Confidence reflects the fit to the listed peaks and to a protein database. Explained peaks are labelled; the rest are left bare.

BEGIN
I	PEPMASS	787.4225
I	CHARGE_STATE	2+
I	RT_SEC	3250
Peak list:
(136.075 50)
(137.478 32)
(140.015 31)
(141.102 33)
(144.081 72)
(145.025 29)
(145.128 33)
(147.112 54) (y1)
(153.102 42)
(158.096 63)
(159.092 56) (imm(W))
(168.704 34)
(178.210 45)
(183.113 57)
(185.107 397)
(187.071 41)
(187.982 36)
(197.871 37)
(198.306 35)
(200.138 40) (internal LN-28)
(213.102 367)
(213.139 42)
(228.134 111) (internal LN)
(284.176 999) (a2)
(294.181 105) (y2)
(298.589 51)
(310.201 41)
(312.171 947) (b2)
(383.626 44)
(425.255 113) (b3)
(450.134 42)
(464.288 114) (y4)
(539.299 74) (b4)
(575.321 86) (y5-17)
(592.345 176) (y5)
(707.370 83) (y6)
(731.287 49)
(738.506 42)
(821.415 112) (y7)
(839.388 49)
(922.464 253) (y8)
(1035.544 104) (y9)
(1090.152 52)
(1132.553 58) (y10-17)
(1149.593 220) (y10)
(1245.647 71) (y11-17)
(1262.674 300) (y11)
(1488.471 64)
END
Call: (+26.02)-VWLNLTNDQGLFK
Confidence: 0.85
Also possible: anything else (prob. 0.15)
Modified residues: an acetaldehyde adduct on the N-terminus
Calculated monoisotopic mass: 1572.8300 Da
Precursor error: +0.3 ppm
Cleavages seen: 10 of 12

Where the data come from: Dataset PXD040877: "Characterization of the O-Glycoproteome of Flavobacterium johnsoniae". Organism(s): Flavobacterium johnsoniae UW101. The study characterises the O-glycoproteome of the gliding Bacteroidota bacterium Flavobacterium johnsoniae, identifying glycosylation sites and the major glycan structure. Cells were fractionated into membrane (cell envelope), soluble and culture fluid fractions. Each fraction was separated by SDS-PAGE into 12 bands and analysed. Recorded for this sample: strain: UW101; extract: SDS-PAGE gel bands, trypsin digest. The protease used was trypsin. The experiment used Orbitrap Fusion Lumos as its mass spectrometer.